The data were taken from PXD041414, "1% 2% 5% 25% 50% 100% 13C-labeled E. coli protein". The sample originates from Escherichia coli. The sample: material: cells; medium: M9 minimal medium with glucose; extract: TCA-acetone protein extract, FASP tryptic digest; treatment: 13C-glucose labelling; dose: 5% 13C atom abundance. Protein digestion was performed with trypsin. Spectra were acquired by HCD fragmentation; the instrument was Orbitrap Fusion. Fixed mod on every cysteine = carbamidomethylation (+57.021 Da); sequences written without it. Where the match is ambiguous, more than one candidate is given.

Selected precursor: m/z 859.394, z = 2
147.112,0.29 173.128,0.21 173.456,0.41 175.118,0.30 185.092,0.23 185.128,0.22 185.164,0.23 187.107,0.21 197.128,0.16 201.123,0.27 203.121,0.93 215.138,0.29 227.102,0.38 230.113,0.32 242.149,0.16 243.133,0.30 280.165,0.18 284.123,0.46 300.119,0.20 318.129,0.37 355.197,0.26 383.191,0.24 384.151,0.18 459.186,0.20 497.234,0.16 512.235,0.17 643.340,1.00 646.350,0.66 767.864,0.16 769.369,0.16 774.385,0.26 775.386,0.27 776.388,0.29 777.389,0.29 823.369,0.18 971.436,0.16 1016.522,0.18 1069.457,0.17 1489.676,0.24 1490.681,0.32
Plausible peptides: {"MVSSETLFWETMEK": "35%", "something unlisted": "65%"}
Assignments:
147.112,0.29(y1) 173.128,0.21(?) 173.456,0.41(?) 175.118,0.30(?) 185.092,0.23(?) 185.128,0.22(?) 185.164,0.23(?) 187.107,0.21(?) 197.128,0.16(?) 201.123,0.27(?) 203.121,0.93(a2) 215.138,0.29(?) 227.102,0.38(?) 230.113,0.32(?) 242.149,0.16(?) 243.133,0.30(?) 280.165,0.18(?) 284.123,0.46(?) 300.119,0.20(?) 318.129,0.37(?) 355.197,0.26(?) 383.191,0.24(?) 384.151,0.18(?) 459.186,0.20(?) 497.234,0.16(?) 512.235,0.17(?) 643.340,1.00(?) 646.350,0.66(?) 767.864,0.16(?) 769.369,0.16(?) 774.385,0.26(?) 775.386,0.27(?) 776.388,0.29(?) 777.389,0.29(?) 823.369,0.18(y6) 971.436,0.16(?) 1016.522,0.18(?) 1069.457,0.17(?) 1489.676,0.24(?) 1490.681,0.32(?)